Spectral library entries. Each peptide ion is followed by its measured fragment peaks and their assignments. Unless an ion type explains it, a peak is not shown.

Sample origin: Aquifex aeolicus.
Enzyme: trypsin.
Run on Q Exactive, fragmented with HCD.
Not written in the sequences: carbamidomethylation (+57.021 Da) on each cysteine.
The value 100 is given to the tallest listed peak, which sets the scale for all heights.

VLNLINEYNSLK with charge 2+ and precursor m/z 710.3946
(185.165 63%) (a2)
(200.139 30%) (internal LN-CO)
(213.160 40%) (b2)
(228.134 37%) (internal LN)
(327.202 73%) (b3)
(341.217 21%) (internal LNL)
(347.229 8%) (y3)
(412.290 11%) (a4)
(440.288 19%) (b4)
(461.272 14%) (y4)
(624.335 21%) (y5)
(753.376 14%) (y6)
(850.397 8%) (y7-NH3)
(867.419 100%) (y7)
(980.505 75%) (y8)
(1190.610 10%) (y10-NH3)
(1207.631 56%) (y10)
Certainty: 99%